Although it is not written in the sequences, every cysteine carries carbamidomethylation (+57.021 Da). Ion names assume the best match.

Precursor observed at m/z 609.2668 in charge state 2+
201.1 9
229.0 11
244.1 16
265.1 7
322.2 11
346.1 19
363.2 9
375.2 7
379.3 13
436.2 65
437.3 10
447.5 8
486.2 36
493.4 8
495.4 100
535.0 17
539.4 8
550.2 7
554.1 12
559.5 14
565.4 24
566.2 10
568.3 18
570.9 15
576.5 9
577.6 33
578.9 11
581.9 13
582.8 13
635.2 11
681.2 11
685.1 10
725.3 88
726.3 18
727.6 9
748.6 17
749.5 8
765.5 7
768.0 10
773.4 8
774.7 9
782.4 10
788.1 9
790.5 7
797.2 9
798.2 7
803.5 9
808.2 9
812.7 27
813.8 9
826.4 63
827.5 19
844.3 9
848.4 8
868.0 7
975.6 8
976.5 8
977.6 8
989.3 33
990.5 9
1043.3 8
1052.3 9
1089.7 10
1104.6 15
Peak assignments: 322.2 = y2 +FR; 379.3 = y3 +G; 436.2 = y4 +G; 565.4 = y5 +E; 725.3 = y6 +C; 363.2 = y6^2; 826.4 = y7 +T; 989.3 = y8 +Y; 495.4 = y8^2; 229.0 = b2 +(fo)-LS; 493.4 = b4 +YT; 782.4 = b6 +CE; 1043.3 = b9 +GGF; 375.2 = b3-NH3; 635.2 = b5-H2O; 201.1 = a2; 437.3 = y4+i; 566.2 = y5+i; 726.3 = y6+i; 827.5 = y7+i; 990.5 = y8+i
Matches:
1. (fo)-LSYTCEGGFR - 50%
2. LS(fo)YTCEGGFR - 35%
Positional isomers that this scan does not fully resolve.
Protein: Complement factor H (CFH, P08603)
Protein's organism: Homo sapiens
Measured neutral mass: 1216.519 Da

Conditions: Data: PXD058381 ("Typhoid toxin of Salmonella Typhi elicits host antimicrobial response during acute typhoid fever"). The sample is from Homo sapiens. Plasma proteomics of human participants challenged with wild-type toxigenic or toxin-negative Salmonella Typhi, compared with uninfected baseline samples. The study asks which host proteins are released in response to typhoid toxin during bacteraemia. The peptides come from proteins digested with trypsin. Fragmentation by CID; spectra measured on LTQ Orbitrap Elite. MS2 resolution: low (0.5 m/z tolerance).